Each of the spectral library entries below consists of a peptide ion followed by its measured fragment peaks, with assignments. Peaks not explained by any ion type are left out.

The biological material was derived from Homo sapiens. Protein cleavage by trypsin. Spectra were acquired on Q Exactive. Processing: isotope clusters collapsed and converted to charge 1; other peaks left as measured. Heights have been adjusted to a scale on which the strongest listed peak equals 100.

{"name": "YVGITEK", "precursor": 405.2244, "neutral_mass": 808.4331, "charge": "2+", "moz": [102.055,129.102,130.087,136.076,143.118,147.113,171.113,187.145,197.129,203.103,213.087,215.139,231.097,235.144,254.150,258.145,263.139,272.161,276.155,359.193,377.203,490.286,529.299,547.309,646.378], "height": [2,15,6,100,4,16,5,2,1,2,2,2,4,56,5,8,4,6,7,2,17,1,2,37,8], "ann": ["Imm-E","y1-18","y1-17","Imm-Y","int GI-28","y1","int GI","int IT-28","int IT-18","int TE-28","int TE-18","int IT","int TE","a2","int GIT-18","y2-18","b2","int GIT","y2","y3-18","y3","y4","y5-18","y5","y6"]}
Reliability: 0.99

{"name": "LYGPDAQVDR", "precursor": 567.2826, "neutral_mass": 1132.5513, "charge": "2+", "moz": [101.072,112.087,127.087,136.076,155.082,158.093,175.120,213.087,249.160,270.108,277.155,389.216,517.273,588.311,703.338,800.391,857.412,1020.482], "height": [6,4,12,100,8,10,64,8,58,10,12,10,11,44,25,42,75,10], "ann": ["Imm-Q","Imm-R-17","int GP-28","Imm-Y","int GP","y1-17","y1","int PD","a2","int GPD","b2","y3","y4","y5","y6","y7","y8","y9"]}
Reliability: 0.99